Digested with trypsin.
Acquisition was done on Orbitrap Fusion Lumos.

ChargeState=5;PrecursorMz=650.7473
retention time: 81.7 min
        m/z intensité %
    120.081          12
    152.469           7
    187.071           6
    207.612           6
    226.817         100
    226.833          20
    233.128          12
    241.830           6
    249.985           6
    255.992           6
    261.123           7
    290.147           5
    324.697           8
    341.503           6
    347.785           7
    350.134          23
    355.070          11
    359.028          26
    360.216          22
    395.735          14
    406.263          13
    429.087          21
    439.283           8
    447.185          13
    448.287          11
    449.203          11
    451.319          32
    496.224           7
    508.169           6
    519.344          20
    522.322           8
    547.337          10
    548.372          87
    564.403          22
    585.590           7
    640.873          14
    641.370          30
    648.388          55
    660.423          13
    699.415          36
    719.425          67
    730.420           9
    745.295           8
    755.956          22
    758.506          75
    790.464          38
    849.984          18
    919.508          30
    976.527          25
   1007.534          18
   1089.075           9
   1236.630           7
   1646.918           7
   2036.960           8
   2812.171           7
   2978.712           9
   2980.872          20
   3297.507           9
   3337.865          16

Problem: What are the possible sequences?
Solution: {"[TMTpro]-TIEAAEGPYGEEGMIVQQFHPLPK[TMTpro]": "near certain, 99%"}

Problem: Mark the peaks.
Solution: 451.319 is y1; 548.372 is y2; 758.506 is y4; 448.287 is y5²⁺; 699.415 is y9²⁺; 755.956 is y10²⁺; 849.984 is y12²⁺; 1007.534 is y15²⁺; 1089.075 is y16²⁺; 406.263 is b1; 519.344 is b2; 648.388 is b3; 719.425 is b4; 790.464 is b5; 919.508 is b6; 976.527 is b7; 1236.630 is b9; 641.370 is y8-NH3²⁺; 187.071 is int. EG; 233.128 is int. PY-CO; 261.123 is int. PY; 350.134 is int. YGE; 447.185 is int. EGPY; 120.081 is imm. F

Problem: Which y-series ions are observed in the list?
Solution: y1, y2, y4, y5, y9, y10, y12, y15 and y16.

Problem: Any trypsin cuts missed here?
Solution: No.

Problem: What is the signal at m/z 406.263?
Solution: The m/z 406.263 peak is b1, meaning the first residue (T), charge 1+.